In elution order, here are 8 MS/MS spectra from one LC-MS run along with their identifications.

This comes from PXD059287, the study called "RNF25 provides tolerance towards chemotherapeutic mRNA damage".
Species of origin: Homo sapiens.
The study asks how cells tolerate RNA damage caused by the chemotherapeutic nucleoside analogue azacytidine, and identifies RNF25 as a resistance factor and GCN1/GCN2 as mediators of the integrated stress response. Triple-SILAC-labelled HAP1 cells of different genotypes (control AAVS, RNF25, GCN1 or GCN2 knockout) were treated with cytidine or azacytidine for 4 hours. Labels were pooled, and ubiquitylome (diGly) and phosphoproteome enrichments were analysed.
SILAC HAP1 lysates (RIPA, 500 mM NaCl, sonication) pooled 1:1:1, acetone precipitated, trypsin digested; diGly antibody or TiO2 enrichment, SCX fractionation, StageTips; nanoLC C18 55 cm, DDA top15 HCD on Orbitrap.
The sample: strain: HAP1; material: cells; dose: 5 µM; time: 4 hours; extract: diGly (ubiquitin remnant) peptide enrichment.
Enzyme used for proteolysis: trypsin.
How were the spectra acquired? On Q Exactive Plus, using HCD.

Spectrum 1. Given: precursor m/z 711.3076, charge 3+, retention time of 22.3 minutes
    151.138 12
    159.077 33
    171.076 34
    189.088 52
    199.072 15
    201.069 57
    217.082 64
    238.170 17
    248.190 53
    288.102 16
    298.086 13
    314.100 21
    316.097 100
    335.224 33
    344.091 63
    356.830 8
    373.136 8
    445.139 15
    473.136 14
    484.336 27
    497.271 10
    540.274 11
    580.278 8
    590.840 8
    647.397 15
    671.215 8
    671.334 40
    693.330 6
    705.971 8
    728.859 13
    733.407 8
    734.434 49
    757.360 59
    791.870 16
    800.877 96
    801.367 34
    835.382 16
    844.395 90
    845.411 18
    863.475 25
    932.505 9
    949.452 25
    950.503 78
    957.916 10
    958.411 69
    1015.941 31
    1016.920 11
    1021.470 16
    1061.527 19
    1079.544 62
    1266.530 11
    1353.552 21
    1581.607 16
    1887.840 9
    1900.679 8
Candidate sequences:
  TDC[+125.0477]SSGDASR[+6.0201]PSSDNADSPK[+4.0251] (highly likely)
Peaks accounted for:
int C[+125.0477]S 316.10
y16²⁺ 800.88
y17²⁺ 844.40
y18²⁺ 958.41
b2 217.08
int DC[+125.0477] 344.09
y15²⁺ 757.36
y2 248.19
a2 189.09
y13²⁺ 671.33
int AS 159.08
y3 335.22
y19²⁺ 1015.94
int C[+125.0477]S-CO 288.10
y16-H2O²⁺ 791.87
y10 1021.47
y17-H2O²⁺ 835.38
b2-H2O 199.07
b3 445.14
int C[+125.0477]S-H2O 298.09
y14²⁺ 728.86
y1 151.14

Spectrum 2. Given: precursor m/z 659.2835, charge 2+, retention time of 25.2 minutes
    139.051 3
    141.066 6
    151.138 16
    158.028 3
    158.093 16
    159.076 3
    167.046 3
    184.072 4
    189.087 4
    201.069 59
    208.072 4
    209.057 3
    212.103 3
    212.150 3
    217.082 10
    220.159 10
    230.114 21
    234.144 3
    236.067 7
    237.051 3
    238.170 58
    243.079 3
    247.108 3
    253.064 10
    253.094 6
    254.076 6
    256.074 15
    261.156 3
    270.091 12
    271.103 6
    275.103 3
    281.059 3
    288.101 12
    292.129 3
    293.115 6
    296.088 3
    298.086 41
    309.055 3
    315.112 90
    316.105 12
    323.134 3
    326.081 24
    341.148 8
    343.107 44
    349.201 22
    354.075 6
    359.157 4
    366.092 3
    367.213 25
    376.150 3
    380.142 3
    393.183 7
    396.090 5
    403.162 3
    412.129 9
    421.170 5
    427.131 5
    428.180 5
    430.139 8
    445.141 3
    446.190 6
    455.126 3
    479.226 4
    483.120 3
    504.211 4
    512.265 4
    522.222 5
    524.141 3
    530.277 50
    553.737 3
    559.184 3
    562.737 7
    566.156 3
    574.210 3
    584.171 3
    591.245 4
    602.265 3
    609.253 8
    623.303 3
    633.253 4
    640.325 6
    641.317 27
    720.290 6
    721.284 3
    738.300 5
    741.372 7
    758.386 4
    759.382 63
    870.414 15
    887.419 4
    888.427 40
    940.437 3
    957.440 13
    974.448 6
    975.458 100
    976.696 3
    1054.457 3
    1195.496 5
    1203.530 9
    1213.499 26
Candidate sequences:
  NC[+125.0477]SETQYESK[+4.0251] (highly likely)
Peaks accounted for:
y8 975.46
a2 315.11
y6 759.38
y2 238.17
y4 530.28
b2 343.11
y7 888.43
y3 367.21
b2-NH3 326.08
y3-H2O 349.20
int TQ 230.11
y1 151.14
y7-H2O 870.41
y8-H2O 957.44
int SE 217.08
y2-H2O 220.16
b3-H2O 412.13
b3 430.14
int ETQ-H2O 341.15
y6-H2O 741.37
int YE 293.12
y5-H2O 640.33
int SETQ 446.19
int ETQY 522.22
int QYE 421.17
int C[+125.0477]SE-H2O 427.13
y4-H2O 512.27
int SE-CO 189.09
int ETQ 359.16
y8-H2O²⁺ 479.23
int TQ-H2O 212.10
int QY 292.13
int C[+125.0477]SE 445.14
y9²⁺ 602.27
b4 559.18
int YE-H2O 275.10
int QYE-H2O 403.16

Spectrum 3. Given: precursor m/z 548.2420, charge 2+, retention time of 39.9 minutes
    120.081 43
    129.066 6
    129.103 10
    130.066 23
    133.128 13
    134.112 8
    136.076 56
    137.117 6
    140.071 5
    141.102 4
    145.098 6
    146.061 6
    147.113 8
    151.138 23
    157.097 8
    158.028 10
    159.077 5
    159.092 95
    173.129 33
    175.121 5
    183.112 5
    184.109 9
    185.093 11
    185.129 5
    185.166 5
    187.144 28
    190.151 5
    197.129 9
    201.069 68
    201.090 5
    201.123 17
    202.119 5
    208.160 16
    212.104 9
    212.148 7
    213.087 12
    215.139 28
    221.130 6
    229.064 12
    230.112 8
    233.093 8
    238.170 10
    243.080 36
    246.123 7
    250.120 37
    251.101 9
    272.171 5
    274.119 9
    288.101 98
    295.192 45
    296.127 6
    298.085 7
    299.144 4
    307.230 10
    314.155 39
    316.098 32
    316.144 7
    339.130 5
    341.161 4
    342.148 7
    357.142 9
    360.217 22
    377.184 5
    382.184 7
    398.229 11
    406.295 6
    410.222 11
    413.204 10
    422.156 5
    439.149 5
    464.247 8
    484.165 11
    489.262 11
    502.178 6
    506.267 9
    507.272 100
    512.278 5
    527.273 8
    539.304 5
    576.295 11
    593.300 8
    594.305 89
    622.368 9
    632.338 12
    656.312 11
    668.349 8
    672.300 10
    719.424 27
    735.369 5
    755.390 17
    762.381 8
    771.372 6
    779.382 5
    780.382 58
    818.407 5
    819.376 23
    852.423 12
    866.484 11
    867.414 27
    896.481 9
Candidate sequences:
  C[+125.0477]SWSPDGSK[+4.0251] (highly likely)
Peaks accounted for:
y5 507.27
a2 288.10
immonium W 159.09
y6 594.31
a1 201.07
y7 780.38
y3 295.19
b2 316.10
y8 867.41
y1 151.14
y1-H2O 133.13
int PD 213.09
y4 410.22
b3-H2O 484.17
y6-H2O 576.30
y5-H2O 489.26
int SP 185.09
y2 238.17
int SW 274.12
int SPDG 357.14
y7-H2O 762.38
int SP-CO 157.10
y1-NH3 134.11
b2-H2O 298.09
y7-NH3²⁺ 382.18
int SW-CO 246.12
b3 502.18

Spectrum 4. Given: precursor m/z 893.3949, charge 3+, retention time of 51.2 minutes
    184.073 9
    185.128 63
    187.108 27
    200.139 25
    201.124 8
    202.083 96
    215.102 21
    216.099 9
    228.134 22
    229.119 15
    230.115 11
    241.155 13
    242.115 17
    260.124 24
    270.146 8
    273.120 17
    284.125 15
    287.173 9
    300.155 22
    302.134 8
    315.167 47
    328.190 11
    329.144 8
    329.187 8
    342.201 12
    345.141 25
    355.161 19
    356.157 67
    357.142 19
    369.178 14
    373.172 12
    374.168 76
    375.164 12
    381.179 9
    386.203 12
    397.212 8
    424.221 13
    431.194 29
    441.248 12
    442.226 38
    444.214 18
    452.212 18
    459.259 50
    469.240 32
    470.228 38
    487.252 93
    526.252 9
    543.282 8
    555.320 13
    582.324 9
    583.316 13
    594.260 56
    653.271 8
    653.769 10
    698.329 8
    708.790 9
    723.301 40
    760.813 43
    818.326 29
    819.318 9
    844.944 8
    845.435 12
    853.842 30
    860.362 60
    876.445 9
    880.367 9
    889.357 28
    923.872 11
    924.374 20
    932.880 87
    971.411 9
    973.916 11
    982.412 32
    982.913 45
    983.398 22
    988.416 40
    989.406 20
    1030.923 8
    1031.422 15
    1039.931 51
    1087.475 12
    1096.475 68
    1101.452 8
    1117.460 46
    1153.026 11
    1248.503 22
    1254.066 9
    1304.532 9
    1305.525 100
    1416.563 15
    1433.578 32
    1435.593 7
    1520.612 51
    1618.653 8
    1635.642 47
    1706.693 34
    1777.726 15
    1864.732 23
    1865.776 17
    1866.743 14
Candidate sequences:
  TASNIIDVSAADSQGMEQHEYMDR[Label:13C(6)15N(4)] (almost certain)
Modified residues: a heavy SILAC label on R24 | Calculated monoisotopic mass: 2677.1624 Da | Precursor mass error: +0.2 ppm | Cleavages seen: 21 of 23
Peaks accounted for:
y10 1305.53
int SN 202.08
b5 487.25
y16²⁺ 932.88
b4 374.17
y19²⁺ 1096.48
b4-H2O 356.16
y1 185.13
y6 860.36
y4 594.26
y18²⁺ 1039.93
y12 1520.61
a5 459.26
y13 1635.64
int SNI 315.17
y8 1117.46
y17²⁺ M+1 982.91
y12²⁺ 760.81
y5 723.30
y7 988.42
b5-NH3 470.23
y14 1706.69
y11 1433.58
y17²⁺ 982.41
b5-H2O 469.24
y14²⁺ 853.84
y3 431.19
y13²⁺ 818.33
y15²⁺ 889.36
int VS 187.11
int NI-CO 200.14
int SAAD 345.14
b3 260.12
y16 1864.73
int NI 228.13
y2 300.16
y9 1248.50
int DV 215.10
y16-NH3²⁺ 924.37
b4-NH3 357.14
int ASN 273.12
b3-H2O 242.12
int DVS-H2O 284.13
y15 1777.73
int ID 229.12
y18-NH3²⁺ 1031.42
y11-NH3 1416.56
b6-NH3 583.32
int DVSA 373.17
y19-H2O²⁺ 1087.48
int IID 342.20
int ASNI 386.20
int SAA 230.12
y20²⁺ 1153.03
y16-H2O²⁺ 923.87
y10²⁺ M+1 653.77
int SN-H2O 184.07
y11-NH3²⁺ 708.79
y3²⁺ 216.10
y15-H2O²⁺ 880.37
b6-H2O 582.32
int ID-CO 201.12
y10²⁺ 653.27
int DVS 302.13
y18-H2O²⁺ 1030.92
b7-NH3 698.33

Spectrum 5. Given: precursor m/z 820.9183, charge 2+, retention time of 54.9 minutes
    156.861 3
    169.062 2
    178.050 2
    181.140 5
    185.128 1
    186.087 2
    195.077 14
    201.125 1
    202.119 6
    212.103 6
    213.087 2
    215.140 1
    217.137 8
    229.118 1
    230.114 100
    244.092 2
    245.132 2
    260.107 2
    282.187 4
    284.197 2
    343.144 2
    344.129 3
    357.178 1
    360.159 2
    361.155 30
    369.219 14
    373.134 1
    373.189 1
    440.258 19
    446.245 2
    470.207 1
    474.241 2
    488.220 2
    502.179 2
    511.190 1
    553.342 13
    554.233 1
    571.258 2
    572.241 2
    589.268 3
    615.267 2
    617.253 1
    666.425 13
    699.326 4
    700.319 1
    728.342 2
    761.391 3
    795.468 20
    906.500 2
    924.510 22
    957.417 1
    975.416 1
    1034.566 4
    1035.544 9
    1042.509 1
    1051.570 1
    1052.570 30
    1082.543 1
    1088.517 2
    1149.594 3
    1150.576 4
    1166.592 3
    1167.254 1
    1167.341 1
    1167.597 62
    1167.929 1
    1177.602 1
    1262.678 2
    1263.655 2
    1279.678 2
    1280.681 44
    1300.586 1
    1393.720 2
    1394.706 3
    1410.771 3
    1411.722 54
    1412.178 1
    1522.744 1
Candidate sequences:
  TQMLDQEELLASTR[Label:13C(6)] (almost certain)
Modified residues: a heavy SILAC label on R14 | Calculated monoisotopic mass: 1639.8183 Da | Precursor mass error: +2.3 ppm | Cleavages seen: 12 of 13
Peaks accounted for:
b2 230.11
y10 1167.60
y12 1411.72
y11 1280.68
b3 361.16
y9 1052.57
y8 924.51
y7 795.47
y4 440.26
y3 369.22
y5 553.34
y6 666.43
y9-NH3 1035.54
int ML-CO 217.14
a2 202.12
b2-H2O 212.10
y1 181.14
y10-NH3 1150.58
y2 282.19
y9-H2O 1034.57
y10-H2O 1149.59
b3-NH3 344.13
y12-NH3 1394.71
y13-H2O²⁺ 761.39
b5 589.27
int ML 245.13
int MLD 360.16
b4 474.24
b2-NH3 213.09
y12-H2O 1393.72
y11-NH3 1263.66
b3-H2O 343.14
b5-H2O 571.26
y11-H2O 1262.68
int QM 260.11
int QMLD 488.22
int DQ 244.09
b5-NH3 572.24
a4 446.25
y8-H2O 906.50
int DQEE 502.18
int QML 373.19
y13-NH3 1522.74
b8 975.42
int DQE 373.13
int LD 229.12
int LDQ 357.18
int LD-CO 201.13
int LA 185.13

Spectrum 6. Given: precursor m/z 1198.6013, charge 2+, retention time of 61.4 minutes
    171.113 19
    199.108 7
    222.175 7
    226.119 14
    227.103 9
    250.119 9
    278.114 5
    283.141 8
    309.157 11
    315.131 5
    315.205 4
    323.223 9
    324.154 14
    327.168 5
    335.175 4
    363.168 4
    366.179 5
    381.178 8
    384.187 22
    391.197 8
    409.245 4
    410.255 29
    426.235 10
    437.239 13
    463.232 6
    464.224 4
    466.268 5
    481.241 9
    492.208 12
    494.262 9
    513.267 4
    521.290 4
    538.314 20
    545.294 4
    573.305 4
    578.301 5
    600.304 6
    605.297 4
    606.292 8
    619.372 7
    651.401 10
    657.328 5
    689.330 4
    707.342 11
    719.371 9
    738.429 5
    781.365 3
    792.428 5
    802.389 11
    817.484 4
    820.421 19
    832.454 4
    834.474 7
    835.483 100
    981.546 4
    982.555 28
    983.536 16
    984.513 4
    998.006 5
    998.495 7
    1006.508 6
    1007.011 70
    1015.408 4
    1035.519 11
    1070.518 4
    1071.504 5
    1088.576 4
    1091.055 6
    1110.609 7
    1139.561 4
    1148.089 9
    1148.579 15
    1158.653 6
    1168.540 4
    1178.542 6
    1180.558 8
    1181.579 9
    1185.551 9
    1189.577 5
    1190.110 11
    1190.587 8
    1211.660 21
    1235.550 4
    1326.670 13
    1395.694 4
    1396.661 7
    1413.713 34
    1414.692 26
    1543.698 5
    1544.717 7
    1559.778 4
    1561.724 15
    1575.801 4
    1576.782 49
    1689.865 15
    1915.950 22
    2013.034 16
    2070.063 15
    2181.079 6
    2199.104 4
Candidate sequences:
  TPQGPPEIYSDTQFPSLQSTAK[Label:2H(4)] (almost certain)
Modified residues: a SILAC label on K22 | Calculated monoisotopic mass: 2395.1845 Da | Precursor mass error: +1.5 ppm | Cleavages seen: 20 of 21
Peaks accounted for:
y8 835.48
y18²⁺ 1007.01
y14 1576.78
y13 1413.71
y4 410.26
y9 982.56
y17 1915.95
b4 384.19
y11 1211.66
y5 538.31
b8 820.42
a2 171.11
y18 2013.03
b14 1561.72
y19 2070.06
y15 1689.87
int PPE 324.15
int PQ 226.12
y12 1326.67
int PPEI 437.24
int DTQF 492.21
b3-H2O 309.16
b7 707.34
y19²⁺ 1035.52
y6 651.40
int PSLQ 426.24
b11 1185.55
b5 481.24
y3 323.22
y21²⁺ 1148.09
int PE 227.10
int PQGPPE 606.29
int GPPE 381.18
int PQG 283.14
y18-NH3²⁺ 998.50
b2 199.11
y10 1110.61
y2 222.18
b13-H2O 1396.66
b5-H2O 463.23
y20-NH3 2181.08
int PPEIY 600.30
y20-NH3²⁺ 1091.06
b4-H2O 366.18
b6 578.30
y18-H2O²⁺ 998.01
y7 738.43
b3 327.17
parent-H2O²⁺ 1189.58
a8 792.43
b14-H2O 1543.70
y13-H2O 1395.69
b10 1070.52
y5-NH3 521.29
y14-NH3 1559.78
y21-NH3²⁺ 1139.56
b7-H2O 689.33
int PSLQS 513.27
y8-H2O 817.48

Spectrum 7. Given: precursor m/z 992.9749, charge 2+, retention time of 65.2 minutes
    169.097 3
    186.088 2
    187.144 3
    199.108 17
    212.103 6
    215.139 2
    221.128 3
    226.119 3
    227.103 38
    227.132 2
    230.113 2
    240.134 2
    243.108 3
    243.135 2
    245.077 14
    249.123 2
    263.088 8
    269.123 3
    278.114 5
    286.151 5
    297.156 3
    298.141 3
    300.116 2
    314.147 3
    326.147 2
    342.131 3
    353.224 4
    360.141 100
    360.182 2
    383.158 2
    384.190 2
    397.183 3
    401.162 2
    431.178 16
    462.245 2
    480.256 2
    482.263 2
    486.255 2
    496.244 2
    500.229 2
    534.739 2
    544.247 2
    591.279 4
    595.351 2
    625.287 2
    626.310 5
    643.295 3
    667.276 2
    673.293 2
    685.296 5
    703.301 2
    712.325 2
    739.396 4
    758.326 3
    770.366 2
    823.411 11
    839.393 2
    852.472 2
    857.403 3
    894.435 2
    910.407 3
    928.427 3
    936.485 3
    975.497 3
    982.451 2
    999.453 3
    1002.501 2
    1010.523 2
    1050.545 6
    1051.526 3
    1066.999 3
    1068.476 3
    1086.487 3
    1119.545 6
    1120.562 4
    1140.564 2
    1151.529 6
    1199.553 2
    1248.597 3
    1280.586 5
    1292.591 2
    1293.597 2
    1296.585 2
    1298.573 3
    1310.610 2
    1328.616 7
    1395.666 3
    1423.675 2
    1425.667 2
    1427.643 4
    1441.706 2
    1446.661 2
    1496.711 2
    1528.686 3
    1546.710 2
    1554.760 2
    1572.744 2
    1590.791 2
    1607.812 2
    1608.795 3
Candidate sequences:
  GGAGTGGTGSPQASLEILAPED (almost certain)
Modified residues: none | Calculated monoisotopic mass: 1983.9385 Da | Precursor mass error: -1.7 ppm | Cleavages seen: 12 of 21
Peaks accounted for:
y3 360.14
int PE 227.10
int PE-CO 199.11
y4 431.18
y2-H2O 245.08
y2 263.09
b16 1328.62
int AGT-H2O 212.10
b10-H2O 685.30
b13 999.45
int PQA 297.16
int AP 169.10
b14-H2O 1068.48
b4 243.11
int APE 298.14
y3-H2O 342.13
b12 928.43
b19-NH3 1608.80
int PQ 226.12
b14 1086.49
b12-H2O 910.41
b10 703.30
b16-H2O 1310.61
int LE 243.14
b17-H2O 1423.68
b15 1199.55
int LE-CO 215.14
int AGT 230.11
b17 1441.71
b18 1554.76
int SPQA 384.19
b19-H2O 1607.81
b5-H2O 326.15
b3 186.09

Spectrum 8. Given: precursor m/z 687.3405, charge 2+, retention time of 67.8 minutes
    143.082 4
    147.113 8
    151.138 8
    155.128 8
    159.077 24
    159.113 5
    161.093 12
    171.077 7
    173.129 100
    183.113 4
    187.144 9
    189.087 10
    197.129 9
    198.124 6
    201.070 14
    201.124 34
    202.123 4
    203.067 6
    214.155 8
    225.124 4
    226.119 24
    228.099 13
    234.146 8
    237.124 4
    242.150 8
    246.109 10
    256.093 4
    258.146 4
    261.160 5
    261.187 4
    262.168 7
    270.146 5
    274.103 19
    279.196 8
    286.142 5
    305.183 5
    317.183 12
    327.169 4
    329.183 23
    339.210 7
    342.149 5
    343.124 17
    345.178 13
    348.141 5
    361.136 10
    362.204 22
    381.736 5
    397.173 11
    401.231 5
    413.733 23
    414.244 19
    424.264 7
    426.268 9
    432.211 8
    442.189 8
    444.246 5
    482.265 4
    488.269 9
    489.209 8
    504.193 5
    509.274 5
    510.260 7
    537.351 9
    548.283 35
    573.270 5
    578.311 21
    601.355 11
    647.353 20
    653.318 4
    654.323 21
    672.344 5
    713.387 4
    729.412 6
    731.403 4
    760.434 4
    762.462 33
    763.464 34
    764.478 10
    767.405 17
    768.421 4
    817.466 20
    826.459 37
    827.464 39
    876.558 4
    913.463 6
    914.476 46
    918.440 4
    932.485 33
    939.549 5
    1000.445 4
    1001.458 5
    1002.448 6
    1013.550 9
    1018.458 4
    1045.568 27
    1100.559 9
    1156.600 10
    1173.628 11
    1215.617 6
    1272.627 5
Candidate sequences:
  TGDSVFLC[+125.0477]FQK[+4.0251] (highly likely)
Peaks accounted for:
y6 914.48
b2 159.08
y4 654.32
b3 274.10
y5 767.41
b4-H2O 343.12
b4 361.14
a3 246.11
y7 1013.55
y3 426.27
b5-H2O 442.19
y2 279.20
y1 151.14
y2-NH3 262.17
y9 1215.62
y10 1272.63
y2-H2O 261.19
b3-H2O 256.09